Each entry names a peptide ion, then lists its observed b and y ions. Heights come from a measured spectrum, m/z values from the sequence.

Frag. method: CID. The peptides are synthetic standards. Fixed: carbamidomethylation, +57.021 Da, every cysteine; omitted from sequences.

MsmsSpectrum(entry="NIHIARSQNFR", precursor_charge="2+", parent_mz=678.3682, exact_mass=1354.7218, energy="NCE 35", peakList=[
    (228.1343,5,"b(2)"),
    (322.1874,15,"y(2)"),
    (365.1932,64,"b(3)"),
    (404.2146,8,"y(6)^2"),
    (436.2303,15,"y(3)"),
    (439.7332,3,"y(7)^2"),
    (460.7567,18,"b(8)^2"),
    (478.2773,51,"b(4)"),
    (496.2752,15,"y(8)^2"),
    (517.7781,26,"b(9)^2"),
    (549.3143,31,"b(5)"),
    (564.2889,54,"y(4)"),
    (591.3123,28,"b(10)^2"),
    (621.3467,31,"y(10)^2"),
    (651.3209,100,"y(5)"),
    (705.4155,23,"b(6)"),
    (792.4475,8,"b(7)"),
    (807.4220,10,"y(6)"),
    (878.4591,13,"y(7)"),
    (920.5061,21,"b(8)"),
    (991.5432,13,"y(8)"),
    (1034.5490,28,"b(9)"),
    (1128.6021,5,"y(9)"),
    (1181.6174,59,"b(10)")
])

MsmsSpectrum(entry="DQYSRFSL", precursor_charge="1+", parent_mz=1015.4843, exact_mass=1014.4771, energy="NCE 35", peakList=[
    (650.2892,6,"b(5)"),
    (772.3988,2,"y(6)"),
    (797.3577,2,"b(6)"),
    (884.3897,3,"b(7)"),
    (900.4574,100,"y(7)")
])

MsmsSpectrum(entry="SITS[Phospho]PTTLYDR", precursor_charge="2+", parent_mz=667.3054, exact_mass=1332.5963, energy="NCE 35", peakList=[
    (201.1234,5,"b(2)"),
    (290.1459,5,"y(2)"),
    (302.1711,4,"b(3)"),
    (433.2243,1,"y(7)^2"),
    (453.2092,19,"y(3)"),
    (469.1694,2,"b(4)"),
    (566.2222,14,"b(5)"),
    (567.2474,100,"y(9)^2"),
    (623.7894,3,"y(10)^2"),
    (768.3175,3,"b(7)"),
    (865.4414,29,"y(7)"),
    (881.4016,1,"b(8)"),
    (1032.4398,10,"y(8)"),
    (1133.4874,15,"y(9)"),
    (1159.4918,2,"b(10)")
])

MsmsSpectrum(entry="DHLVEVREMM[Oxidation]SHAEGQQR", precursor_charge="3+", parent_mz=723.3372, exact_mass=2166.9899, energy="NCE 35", peakList=[
    (253.0931,22,"b(2)"),
    (303.1775,1,"y(2)"),
    (366.1772,22,"b(3)"),
    (413.2017,4,"y(7)^2"),
    (425.2325,1,"b(7)^2"),
    (431.2361,2,"y(3)"),
    (456.7177,2,"y(8)^2"),
    (465.2456,5,"b(4)"),
    (488.2576,14,"y(4)"),
    (489.7538,5,"b(8)^2"),
    (530.2355,2,"y(9)^2"),
    (555.2740,5,"b(9)^2"),
    (594.2882,7,"b(5)"),
    (595.7557,5,"y(10)^2"),
    (617.3002,16,"y(5)"),
    (628.7917,8,"b(10)^2"),
    (660.2770,4,"y(11)^2"),
    (672.3077,7,"b(11)^2"),
    (688.3373,33,"y(6)"),
    (693.3566,4,"b(6)"),
    (738.3275,5,"y(12)^2"),
    (740.8372,4,"b(12)^2"),
    (776.3558,10,"b(13)^2"),
    (787.8618,29,"y(13)^2"),
    (825.3962,5,"y(7)"),
    (840.8771,9,"b(14)^2"),
    (849.4577,2,"b(7)"),
    (852.3831,39,"y(14)^2"),
    (901.9172,100,"y(15)^2"),
    (912.4282,5,"y(8)"),
    (933.4171,3,"b(16)^2"),
    (958.4593,84,"y(16)^2"),
    (978.5003,4,"b(8)"),
    (997.4464,5,"b(17)^2"),
    (1059.4636,2,"y(9)"),
    (1109.5408,1,"b(9)"),
    (1256.5762,2,"b(10)")
])

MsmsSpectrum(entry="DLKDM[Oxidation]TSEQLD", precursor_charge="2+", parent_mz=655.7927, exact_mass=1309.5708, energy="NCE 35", peakList=[
    (229.1183,1,"b(2)"),
    (247.1288,6,"y(2)"),
    (357.2133,12,"b(3)"),
    (375.1874,6,"y(3)"),
    (468.7026,9,"b(8)^2"),
    (472.2402,4,"b(4)"),
    (504.2300,6,"y(4)"),
    (532.7319,24,"b(9)^2"),
    (541.7372,6,"y(9)^2"),
    (589.2739,100,"b(10)^2"),
    (591.2620,18,"y(5)"),
    (598.2792,9,"y(10)^2"),
    (619.2756,15,"b(5)"),
    (692.3098,8,"y(6)"),
    (720.3232,13,"b(6)"),
    (807.3553,8,"b(7)"),
    (839.3452,3,"y(7)"),
    (936.3979,17,"b(8)"),
    (954.3721,19,"y(8)"),
    (1064.4564,31,"b(9)"),
    (1082.4670,11,"y(9)")
])

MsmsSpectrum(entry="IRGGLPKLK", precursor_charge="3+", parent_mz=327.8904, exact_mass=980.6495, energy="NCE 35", peakList=[
    (147.1128,7,"y(1)"),
    (192.6213,2,"b(4)^2"),
    (243.1759,86,"y(4)^2"),
    (249.1634,2,"b(5)^2"),
    (260.1969,7,"y(2)"),
    (270.1924,4,"b(2)"),
    (297.6897,14,"b(6)^2"),
    (299.7180,11,"y(5)^2"),
    (356.7394,5,"y(7)^2"),
    (361.7372,2,"b(7)^2"),
    (384.2354,25,"b(4)"),
    (388.2918,11,"y(3)"),
    (418.2793,15,"b(8)^2"),
    (434.7900,4,"y(8)^2"),
    (485.3446,100,"y(4)"),
    (497.3195,42,"b(5)")
])

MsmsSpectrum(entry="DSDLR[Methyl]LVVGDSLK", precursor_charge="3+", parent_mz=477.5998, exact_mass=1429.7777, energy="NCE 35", peakList=[
    (203.0663,7,"b(2)"),
    (260.1969,1,"y(2)"),
    (301.1506,4,"b(5)^2"),
    (309.6765,17,"y(6)^2"),
    (318.0932,2,"b(3)"),
    (347.2289,3,"y(3)"),
    (357.6927,15,"b(6)^2"),
    (359.2107,10,"y(7)^2"),
    (407.2269,92,"b(7)^2"),
    (415.7527,4,"y(8)^2"),
    (431.1772,6,"b(4)"),
    (456.7611,40,"b(8)^2"),
    (462.2558,6,"y(4)"),
    (500.8111,27,"y(9)^2"),
    (519.2773,39,"y(5)"),
    (542.7853,2,"b(10)^2"),
    (557.3531,12,"y(10)^2"),
    (586.3013,3,"b(11)^2"),
    (601.2940,24,"b(5)"),
    (614.8666,56,"y(11)^2"),
    (618.3457,100,"y(6)"),
    (658.3826,5,"y(12)^2"),
    (714.3781,15,"b(6)"),
    (717.4141,4,"y(7)"),
    (813.4465,8,"b(7)"),
    (830.4982,1,"y(8)")
])

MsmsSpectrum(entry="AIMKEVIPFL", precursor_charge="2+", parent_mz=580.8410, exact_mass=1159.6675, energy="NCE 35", peakList=[
    (279.1703,3,"y(2)"),
    (376.2231,74,"y(3)"),
    (441.7595,8,"b(8)^2"),
    (488.7804,1,"y(8)^2"),
    (489.3072,21,"y(4)"),
    (515.2937,5,"b(9)^2"),
    (672.3749,23,"b(6)"),
    (785.4590,100,"b(7)"),
    (845.5131,2,"y(7)"),
    (976.5536,5,"y(8)"),
    (1029.5802,3,"b(9)")
])

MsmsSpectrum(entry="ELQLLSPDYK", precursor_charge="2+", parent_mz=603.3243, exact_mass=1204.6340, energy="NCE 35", peakList=[
    (243.1339,5,"b(2)"),
    (310.1761,35,"y(2)"),
    (371.1925,20,"b(3)"),
    (425.2031,12,"y(3)"),
    (482.2609,25,"y(8)^2"),
    (484.2766,24,"b(4)"),
    (522.2559,79,"y(4)"),
    (538.8030,2,"y(9)^2"),
    (597.3607,8,"b(5)"),
    (609.2878,100,"y(5)"),
    (684.3926,27,"b(6)"),
    (722.3719,76,"y(6)"),
    (835.4560,47,"y(7)"),
    (896.4724,7,"b(8)"),
    (963.5146,18,"y(8)"),
    (1059.5356,4,"b(9)")
])

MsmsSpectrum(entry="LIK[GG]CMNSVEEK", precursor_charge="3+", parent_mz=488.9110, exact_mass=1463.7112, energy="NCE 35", peakList=[
    (227.1754,14,"b(2)"),
    (276.1554,5,"y(2)"),
    (315.1756,2,"b(4)^2"),
    (353.1743,3,"y(6)^2"),
    (380.6959,4,"b(5)^2"),
    (405.1980,7,"y(3)"),
    (418.6945,2,"y(7)^2"),
    (437.7173,10,"b(6)^2"),
    (469.3133,4,"b(3)"),
    (481.2333,4,"b(7)^2"),
    (498.7099,4,"y(8)^2"),
    (504.2664,10,"y(4)"),
    (530.7675,1,"b(8)^2"),
    (591.2985,19,"y(5)"),
    (595.2888,4,"b(9)^2"),
    (619.7788,100,"y(9)^2"),
    (629.3439,2,"b(4)"),
    (659.8101,1,"b(10)^2"),
    (676.3209,10,"y(10)^2"),
    (705.3414,10,"y(6)"),
    (760.3844,2,"b(5)"),
    (836.3818,1,"y(7)")
])

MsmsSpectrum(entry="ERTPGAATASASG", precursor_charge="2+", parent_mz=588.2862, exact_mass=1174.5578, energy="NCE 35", peakList=[
    (234.1084,3,"y(3)"),
    (286.1510,5,"b(2)"),
    (321.1405,9,"y(4)"),
    (387.1987,18,"b(3)"),
    (392.1776,9,"y(5)"),
    (428.2196,5,"b(9)^2"),
    (471.7356,12,"b(10)^2"),
    (484.2514,5,"b(4)"),
    (493.2253,11,"y(6)"),
    (507.2542,64,"b(11)^2"),
    (523.7649,6,"y(12)^2"),
    (541.2729,5,"b(5)"),
    (550.7702,100,"b(12)^2"),
    (564.2624,15,"y(7)"),
    (612.3100,9,"b(6)"),
    (683.3471,14,"b(7)"),
    (784.3948,15,"b(8)"),
    (789.3737,24,"y(10)"),
    (855.4319,21,"b(9)"),
    (890.4214,6,"y(11)"),
    (942.4639,12,"b(10)"),
    (1013.5010,21,"b(11)")
])